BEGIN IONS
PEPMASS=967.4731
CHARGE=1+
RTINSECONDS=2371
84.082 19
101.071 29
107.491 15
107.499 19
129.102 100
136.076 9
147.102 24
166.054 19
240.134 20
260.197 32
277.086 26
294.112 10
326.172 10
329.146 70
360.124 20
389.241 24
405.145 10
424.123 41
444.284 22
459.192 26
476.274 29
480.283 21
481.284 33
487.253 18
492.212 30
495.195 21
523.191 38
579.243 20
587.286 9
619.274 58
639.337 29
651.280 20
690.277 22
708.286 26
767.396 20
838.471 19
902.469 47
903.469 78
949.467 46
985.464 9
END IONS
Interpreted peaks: immonium K-NH3 at 84.082, immonium Q at 101.071, immonium Y at 136.076, y2 at 260.197, b3 at 329.146, y3 at 389.241, y4 at 476.274, b4 at 492.212, b5 at 579.243, y5 at 639.337, b6-H2O at 690.277, b6 at 708.286, y6 at 767.396, prec-H2O at 949.467
Peptide call: AEQYSEKL
Probability: 0.99
Lower-ranked matches: none close
Calculated monoisotopic mass: 966.4658 Da
Mass error: -0.0 ppm
Bond coverage: 5 of 7
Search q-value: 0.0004
Order not fixed by the main ion series: A1-E2, K7-L8

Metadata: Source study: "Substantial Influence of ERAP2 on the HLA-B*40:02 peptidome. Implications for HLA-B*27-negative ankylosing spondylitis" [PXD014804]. The sample originates from Homo sapiens. Recorded for this sample: strain: HMy2.C1R transfected with HLA-B*40:02; material: B lymphoblastoid cells; extract: HLA class I-bound peptides (W6/32 immunoaffinity, acid elution). Enzyme: none (no digestion step). MS/MS on Q Exactive, fragmentation by HCD.